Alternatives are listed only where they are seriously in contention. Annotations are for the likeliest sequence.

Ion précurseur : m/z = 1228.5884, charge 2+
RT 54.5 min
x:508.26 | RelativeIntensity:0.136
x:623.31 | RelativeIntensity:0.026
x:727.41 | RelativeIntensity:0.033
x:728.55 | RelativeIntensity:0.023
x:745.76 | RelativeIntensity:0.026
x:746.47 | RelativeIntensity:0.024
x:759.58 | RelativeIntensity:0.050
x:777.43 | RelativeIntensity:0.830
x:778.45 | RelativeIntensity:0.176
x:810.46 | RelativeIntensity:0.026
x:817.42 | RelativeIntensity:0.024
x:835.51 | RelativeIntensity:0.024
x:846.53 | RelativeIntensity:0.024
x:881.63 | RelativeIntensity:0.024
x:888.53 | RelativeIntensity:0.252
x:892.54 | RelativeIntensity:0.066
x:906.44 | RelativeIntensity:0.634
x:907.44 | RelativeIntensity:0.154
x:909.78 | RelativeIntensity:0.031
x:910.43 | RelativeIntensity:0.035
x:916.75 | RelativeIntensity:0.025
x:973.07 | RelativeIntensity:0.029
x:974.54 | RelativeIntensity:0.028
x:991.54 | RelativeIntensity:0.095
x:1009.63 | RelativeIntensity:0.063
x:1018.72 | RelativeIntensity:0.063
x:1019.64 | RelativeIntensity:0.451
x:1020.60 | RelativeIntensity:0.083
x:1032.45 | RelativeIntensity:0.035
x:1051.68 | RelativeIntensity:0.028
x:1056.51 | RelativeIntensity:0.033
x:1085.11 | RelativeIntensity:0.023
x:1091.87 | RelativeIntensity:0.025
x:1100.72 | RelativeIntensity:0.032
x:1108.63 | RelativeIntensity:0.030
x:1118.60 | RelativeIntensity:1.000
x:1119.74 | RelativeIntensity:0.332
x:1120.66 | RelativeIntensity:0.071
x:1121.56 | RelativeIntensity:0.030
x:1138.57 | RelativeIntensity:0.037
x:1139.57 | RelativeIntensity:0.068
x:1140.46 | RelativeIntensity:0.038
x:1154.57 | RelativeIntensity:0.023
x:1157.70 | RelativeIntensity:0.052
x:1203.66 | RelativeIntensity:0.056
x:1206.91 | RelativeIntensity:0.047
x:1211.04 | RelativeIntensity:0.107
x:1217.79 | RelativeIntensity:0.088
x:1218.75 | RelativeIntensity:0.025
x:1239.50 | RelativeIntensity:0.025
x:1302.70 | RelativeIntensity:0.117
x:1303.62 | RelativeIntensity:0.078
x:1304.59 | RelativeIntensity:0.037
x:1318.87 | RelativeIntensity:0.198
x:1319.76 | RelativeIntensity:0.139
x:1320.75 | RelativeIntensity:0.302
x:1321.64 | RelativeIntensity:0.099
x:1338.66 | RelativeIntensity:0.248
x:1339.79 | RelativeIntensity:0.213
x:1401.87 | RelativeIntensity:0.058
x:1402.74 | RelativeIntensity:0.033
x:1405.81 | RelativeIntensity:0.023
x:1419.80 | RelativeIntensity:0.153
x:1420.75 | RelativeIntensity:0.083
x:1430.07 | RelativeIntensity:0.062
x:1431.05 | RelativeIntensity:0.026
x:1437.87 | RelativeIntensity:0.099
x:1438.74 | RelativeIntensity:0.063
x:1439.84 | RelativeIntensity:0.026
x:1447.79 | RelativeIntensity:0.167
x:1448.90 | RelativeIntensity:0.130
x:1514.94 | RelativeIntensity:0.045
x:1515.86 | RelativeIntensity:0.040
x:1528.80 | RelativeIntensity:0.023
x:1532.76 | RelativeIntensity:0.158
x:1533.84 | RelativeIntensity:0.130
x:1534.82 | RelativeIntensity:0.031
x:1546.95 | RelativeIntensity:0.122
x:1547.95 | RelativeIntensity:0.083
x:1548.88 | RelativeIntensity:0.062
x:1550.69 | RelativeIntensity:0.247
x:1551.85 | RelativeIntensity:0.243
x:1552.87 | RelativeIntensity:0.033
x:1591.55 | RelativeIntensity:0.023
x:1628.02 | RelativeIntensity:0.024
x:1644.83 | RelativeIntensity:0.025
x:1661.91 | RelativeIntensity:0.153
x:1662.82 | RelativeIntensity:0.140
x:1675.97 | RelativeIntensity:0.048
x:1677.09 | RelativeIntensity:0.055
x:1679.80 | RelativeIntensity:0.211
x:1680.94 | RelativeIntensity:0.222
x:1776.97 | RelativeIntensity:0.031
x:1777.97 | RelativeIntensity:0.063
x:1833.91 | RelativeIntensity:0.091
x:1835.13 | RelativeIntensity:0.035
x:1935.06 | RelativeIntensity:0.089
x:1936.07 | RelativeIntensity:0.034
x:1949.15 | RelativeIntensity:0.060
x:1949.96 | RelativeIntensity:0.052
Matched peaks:
m/z 508.26: y4
m/z 777.43: y7
m/z 906.44: y8
m/z 1019.64: y9
m/z 1118.60: y10
m/z 1217.79: y11
m/z 1318.87: y12
m/z 1447.79: y13
m/z 1546.95: y14
m/z 1675.97: y15
m/z 1935.06: y18
m/z 910.43: b8
m/z 1009.63: b9
m/z 1138.57: b10
m/z 1239.50: b11
m/z 1338.66: b12
m/z 1550.69: b14
m/z 1679.80: b15
m/z 888.53: y8-H2O
m/z 1528.80: y14-H2O
m/z 892.54: b8-H2O
m/z 991.54: b9-H2O
m/z 1320.75: b12-H2O
m/z 1419.80: b13-H2O
m/z 1532.76: b14-H2O
m/z 1661.91: b15-H2O
m/z 1833.91: y17 or b17
m/z 778.45: y7 iso1
m/z 907.44: y8 iso1
m/z 1020.60: y9 iso1
m/z 1119.74: y10 iso1
m/z 1218.75: y11 iso1
m/z 1319.76: y12 iso1
m/z 1339.79: b12 iso1
m/z 1420.75: b13-H2O iso1
m/z 1448.90: y13 iso1
m/z 1533.84: b14-H2O iso1
m/z 1547.95: y14 iso1
m/z 1551.85: b14 iso1
m/z 1677.09: y15 iso1
m/z 1680.94: b15 iso1
m/z 1936.07: y18 iso1
Assignment: YTEQTGTEVETVVIEPGDYPTK
Confidence: 99%
Theoretical neutral mass: 2455.1642 Da
Error: -0.8 ppm
Share of listed intensity explained: 76%
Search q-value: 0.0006
Source protein: Multiple sugar transport system substrate-binding protein (SAMN02745229_02958, A0A1M6AGV5)
Location: 68-89
Stretches of unproven order: Y1-Q4, T5-T7, P16-D18, Y19-K22

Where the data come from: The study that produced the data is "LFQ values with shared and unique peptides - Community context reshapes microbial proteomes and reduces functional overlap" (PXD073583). Proteins were proteolysed with trypsin. Precursors were fragmented using CID. The fragment scans are low resolution (about ±0.5 m/z).